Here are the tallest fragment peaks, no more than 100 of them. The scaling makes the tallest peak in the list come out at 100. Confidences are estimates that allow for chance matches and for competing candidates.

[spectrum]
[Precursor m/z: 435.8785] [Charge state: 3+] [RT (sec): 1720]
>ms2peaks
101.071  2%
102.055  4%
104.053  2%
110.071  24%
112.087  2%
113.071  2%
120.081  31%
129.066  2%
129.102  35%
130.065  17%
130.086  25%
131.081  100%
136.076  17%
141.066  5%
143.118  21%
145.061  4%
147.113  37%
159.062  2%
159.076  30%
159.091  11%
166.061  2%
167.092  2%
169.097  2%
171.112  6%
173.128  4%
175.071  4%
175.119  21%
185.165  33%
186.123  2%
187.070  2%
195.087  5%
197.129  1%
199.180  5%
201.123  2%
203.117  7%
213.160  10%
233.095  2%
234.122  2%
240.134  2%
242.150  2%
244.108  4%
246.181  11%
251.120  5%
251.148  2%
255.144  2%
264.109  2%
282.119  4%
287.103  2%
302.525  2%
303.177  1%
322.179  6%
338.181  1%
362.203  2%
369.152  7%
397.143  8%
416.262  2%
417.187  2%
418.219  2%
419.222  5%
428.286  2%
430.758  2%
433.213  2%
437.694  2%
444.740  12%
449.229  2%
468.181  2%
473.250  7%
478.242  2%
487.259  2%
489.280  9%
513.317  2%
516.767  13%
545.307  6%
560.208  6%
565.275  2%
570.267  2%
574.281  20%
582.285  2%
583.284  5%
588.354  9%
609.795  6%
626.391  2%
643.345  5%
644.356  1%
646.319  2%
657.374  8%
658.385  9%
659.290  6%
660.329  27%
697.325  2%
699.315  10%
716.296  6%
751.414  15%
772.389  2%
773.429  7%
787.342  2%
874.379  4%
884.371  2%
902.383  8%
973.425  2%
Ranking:
1. SADSGHYVGWVK | 99%
Chemical formula: C59H84N16O18
Theoretical neutral mass: 1304.6149 Da
Mass error: -1.0 ppm
Bonds covered: 11 of 11
Residues the ladder does not order: none
Labelled peaks: y1 +K = 147.113, y2 +V = 246.181, y4 +GW = 489.280, y5 +V = 588.354, y6 +Y = 751.414, y7^2 +H = 444.740, y8^2 +G = 473.250, y9^2 +S = 516.767, y10^2 +D = 574.281, y11^2 +A = 609.795, b2 +SA = 159.076, b9 = 874.379, b9^2 = 437.694, y1-H2O = 129.102, y1-NH3 = 130.086, y10-H2O^2 = 565.275, b2-H2O = 141.066, a2 = 131.081, int(SG) = 145.061, int(GH-CO) = 167.092, int(AD) = 187.070, int(GH) = 195.087, int(GW) = 244.108, int(SGH-H2O) = 264.109, int(SGH) = 282.119, imm H = 110.071, imm Y = 136.076, imm W = 159.091

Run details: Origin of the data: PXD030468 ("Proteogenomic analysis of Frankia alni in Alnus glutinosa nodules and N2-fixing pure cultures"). Recorded for this sample: organism: Frankia alni; strain: ACN14a. Protease: trypsin. Which instrument? Q Exactive HF.